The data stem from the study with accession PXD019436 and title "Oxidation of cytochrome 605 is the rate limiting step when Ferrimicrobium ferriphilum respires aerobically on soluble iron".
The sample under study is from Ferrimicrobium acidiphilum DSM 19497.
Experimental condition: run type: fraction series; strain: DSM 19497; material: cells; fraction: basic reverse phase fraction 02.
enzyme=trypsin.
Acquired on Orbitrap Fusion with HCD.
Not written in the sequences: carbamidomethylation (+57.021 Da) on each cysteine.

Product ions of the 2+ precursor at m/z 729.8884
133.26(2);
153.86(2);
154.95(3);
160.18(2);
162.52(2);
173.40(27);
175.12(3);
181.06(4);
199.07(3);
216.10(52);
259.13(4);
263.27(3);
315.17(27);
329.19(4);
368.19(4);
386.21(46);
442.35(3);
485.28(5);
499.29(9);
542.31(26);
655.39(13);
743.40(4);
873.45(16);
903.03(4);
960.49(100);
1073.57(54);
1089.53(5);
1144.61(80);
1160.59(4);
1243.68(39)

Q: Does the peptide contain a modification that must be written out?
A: Yes, it carries dioxidation on W7.

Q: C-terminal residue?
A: Arginine, i.e. R.

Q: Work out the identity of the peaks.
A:
* 175.12 = y1
* 199.07 = b2-NH3
* 216.10 = b2
* 315.17 = b3
* 329.19 = y3
* 368.19 = b4-H2O
* 485.28 = y5
* 499.29 = b5
* 542.31 = y6
* 655.39 = y7
* 873.45 = y8
* 960.49 = y9
* 1144.61 = y11
* 1243.68 = y12

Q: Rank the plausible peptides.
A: SQVAISW[Dioxidation]LGVGPGR (0.90)

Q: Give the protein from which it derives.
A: Adenylosuccinate synthetase (purA, A0A0D8FY96), residues 405 to 418.

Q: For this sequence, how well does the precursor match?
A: The calculated m/z equals 729.8886; accordingly, the error equals -0.3 ppm.

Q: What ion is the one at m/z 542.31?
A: Peak m/z 542.31 -> y6: the last 6 residues (GVGPGR), charge 1+.

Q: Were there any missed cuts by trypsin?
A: No missed sites.